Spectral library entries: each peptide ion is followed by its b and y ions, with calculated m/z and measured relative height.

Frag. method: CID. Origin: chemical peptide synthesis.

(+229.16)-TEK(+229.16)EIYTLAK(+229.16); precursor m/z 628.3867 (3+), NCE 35
188.642 1 y_1++
331.218 4 b_1
376.276 28 y_1
409.263 10 b_3++
447.313 63 y_2
460.260 20 b_2
473.784 100 b_4++
530.326 72 b_5++
560.397 37 y_3
611.858 78 b_6++
661.445 56 y_4
662.382 80 b_7++
712.450 29 y_8++
718.924 52 b_8++
754.442 32 b_9++
776.971 15 y_9++
824.508 53 y_5
937.592 15 y_6
946.561 4 b_4
1059.645 5 b_5
1066.635 6 y_7
1222.708 3 b_6
1323.756 1 b_7

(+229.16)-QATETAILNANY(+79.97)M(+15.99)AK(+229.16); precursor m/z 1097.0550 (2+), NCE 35
358.229 6 b_1
376.276 10 y_1
429.266 7 b_2
447.313 4 y_2
530.314 9 b_3
594.348 2 y_3
659.356 15 b_4
717.357 1 y_10++
760.404 9 b_5
831.441 25 b_6
832.402 14 y_12++
837.378 5 y_4
918.444 1 y_14++
944.525 43 b_7
951.421 9 y_5
1022.458 14 y_6
1057.609 100 b_8
1136.501 22 y_7
1171.652 13 b_9
1242.689 7 b_10
1249.585 21 y_8
1356.732 4 b_11
1362.669 11 y_9
1433.706 6 y_10
1534.754 6 y_11
1599.762 4 b_12
1663.796 2 y_12
1764.844 2 y_13
1817.834 3 b_14
1835.881 3 y_14

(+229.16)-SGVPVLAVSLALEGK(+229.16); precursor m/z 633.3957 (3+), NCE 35
376.276 33 y_1
433.297 100 y_2
473.292 7 b_3
523.326 1 y_8++
562.340 36 y_3
570.345 2 b_4
615.387 19 y_10++
669.413 51 b_5
675.424 17 y_4
713.448 1 y_12++
746.461 6 y_5
762.982 26 y_13++
782.497 1 b_6
791.492 2 y_14++
853.534 2 b_7
952.603 4 b_8
1039.635 1 b_9
1152.719 2 b_10
1223.756 1 b_11

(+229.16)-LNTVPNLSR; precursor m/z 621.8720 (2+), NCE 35
175.119 2 y_1
245.143 3 y_4++
262.151 2 y_2
343.254 26 b_1
375.235 3 y_3
457.297 17 b_2
489.278 2 y_4
558.345 38 b_3
586.331 56 y_5
657.413 100 b_4
685.399 16 y_6
754.466 1 b_5
786.447 20 y_7
868.509 20 b_6
900.490 67 y_8
981.593 14 b_7
1068.625 22 b_8

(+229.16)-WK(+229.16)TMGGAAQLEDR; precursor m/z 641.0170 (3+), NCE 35
290.146 18 y_2
387.257 7 b_2++
416.250 4 b_1
419.188 1 y_3
437.781 10 b_3++
503.301 19 b_4++
532.273 8 y_4
560.323 11 b_6++
595.841 24 b_7++
631.360 14 b_8++
660.331 3 y_5
695.389 60 b_9++
731.368 6 y_6
751.931 26 b_10++
753.401 12 y_12++
773.507 8 b_2
802.405 6 y_7
816.453 58 b_11++
859.427 4 y_8
874.555 100 b_3
916.448 17 y_9
1005.596 1 b_4
1047.489 3 y_10
1148.536 4 y_11
1261.713 3 b_8

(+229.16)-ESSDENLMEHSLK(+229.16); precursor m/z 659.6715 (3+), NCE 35
245.184 2 y_2++
357.229 21 y_4++
359.213 5 b_1
376.276 47 y_1
421.750 5 y_5++
446.245 6 b_2
487.271 13 y_6++
489.360 45 y_2
533.277 4 b_3
543.813 3 y_7++
576.392 100 y_3
600.834 10 y_8++
648.304 45 b_4
665.355 4 y_9++
701.311 74 b_10++
713.451 46 y_4
722.869 3 y_10++
744.827 31 b_11++
766.385 2 y_11++
777.346 16 b_5
801.369 19 b_12++
809.901 9 y_12++
842.493 22 y_5
891.389 43 b_6
973.534 9 y_6
1004.473 28 b_7
1135.514 18 b_8
1264.557 33 b_9

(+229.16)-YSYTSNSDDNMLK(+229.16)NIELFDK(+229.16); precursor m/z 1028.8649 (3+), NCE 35
376.276 53 y_1
393.234 8 b_1
440.753 1 y_5++
480.266 8 b_2
491.303 9 y_2
638.371 13 y_3
643.329 10 b_3
732.945 8 y_8++
744.377 13 b_4
751.455 21 y_4
789.487 11 y_9++
831.409 12 b_5
855.007 9 y_10++
880.498 29 y_5
912.029 83 y_11++
945.452 14 b_6
969.542 55 y_12++
989.485 47 b_13++
993.582 24 y_6
1032.484 4 b_7
1046.506 39 b_14++
1070.572 7 y_14++
1103.049 16 b_15++
1107.625 24 y_7
1127.593 7 y_15++
1147.510 35 b_8
1167.570 45 b_16++
1171.109 9 y_16++
1221.633 17 y_17++
1224.112 14 b_17++
1262.537 45 b_9
1297.646 14 b_18++
1303.165 8 y_18++
1346.681 36 y_19++
1355.160 100 b_19++
1376.580 8 b_10
1464.883 63 y_8
1507.621 8 b_11
1577.967 1 y_9
1620.705 5 b_12
1823.050 1 y_11
1938.077 1 y_12

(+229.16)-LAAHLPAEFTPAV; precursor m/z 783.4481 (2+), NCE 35
286.176 33 y_3
343.254 4 b_1
387.224 9 y_4
414.291 7 b_2
416.766 2 b_6++
452.284 7 b_7++
485.328 4 b_3
516.806 33 b_8++
534.292 4 y_5
541.287 4 y_10++
576.806 13 y_11++
590.340 48 b_9++
622.387 28 b_4
640.864 100 b_10++
663.335 2 y_6
689.390 15 b_11++
724.909 93 b_12++
734.372 11 y_7
735.471 91 b_5
831.425 30 y_8
832.524 17 b_6
903.561 4 b_7
944.509 7 y_9
1032.604 15 b_8
1179.672 17 b_9
1223.642 2 y_12
1280.720 57 b_10